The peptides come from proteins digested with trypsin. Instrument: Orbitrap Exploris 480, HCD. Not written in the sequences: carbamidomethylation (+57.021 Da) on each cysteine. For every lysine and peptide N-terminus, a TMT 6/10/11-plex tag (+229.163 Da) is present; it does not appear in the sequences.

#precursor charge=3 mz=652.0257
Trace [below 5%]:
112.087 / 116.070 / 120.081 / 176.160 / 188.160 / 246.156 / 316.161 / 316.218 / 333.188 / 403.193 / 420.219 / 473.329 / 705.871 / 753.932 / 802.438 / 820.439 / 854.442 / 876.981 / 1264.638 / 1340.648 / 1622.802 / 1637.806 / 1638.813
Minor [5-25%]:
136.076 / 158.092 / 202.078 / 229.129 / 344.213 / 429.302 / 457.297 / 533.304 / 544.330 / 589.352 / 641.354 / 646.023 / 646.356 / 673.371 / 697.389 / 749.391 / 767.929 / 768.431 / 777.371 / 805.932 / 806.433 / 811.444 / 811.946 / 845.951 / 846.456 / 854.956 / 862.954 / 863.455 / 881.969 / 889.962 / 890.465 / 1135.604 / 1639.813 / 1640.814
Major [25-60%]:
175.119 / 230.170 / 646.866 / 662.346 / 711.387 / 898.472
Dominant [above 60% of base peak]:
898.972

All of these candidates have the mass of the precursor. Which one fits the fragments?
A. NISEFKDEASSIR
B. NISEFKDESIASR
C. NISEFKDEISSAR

NISEFKDEISSAR, candidate C.

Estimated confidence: 99%
Annotated peaks: 175.12 -> y1, 246.16 -> y2, 333.19 -> y3, 420.22 -> y4, 533.30 -> y5, 662.35 -> y6, 777.37 -> y7, 641.35 -> y9++, 705.87 -> y10++, 749.39 -> y11++, 805.93 -> y12++, 344.21 -> b1, 457.30 -> b2, 544.33 -> b3, 673.37 -> b4, 820.44 -> b5, 589.35 -> b6++, 646.87 -> b7++, 711.39 -> b8++, 767.93 -> b9++, 811.44 -> b10++, 854.96 -> b11++, 158.09 -> y1-NH3, 229.13 -> y2-NH3, 316.16 -> y3-NH3, 403.19 -> y4-NH3, 845.95 -> b11-H2O++, 881.97 -> b12-NH3++, 316.22 -> a1, 429.30 -> a2, 646.02 -> precursor-H2O+++, 646.36 -> precursor-NH3+++, 112.09 -> R-NH3 immonium, 120.08 -> F immonium, 230.17 -> tag ion, 768.43 -> b9++ isotope, 806.43 -> y12++ isotope, 811.95 -> b10++ isotope, 846.46 -> b11-H2O++ isotope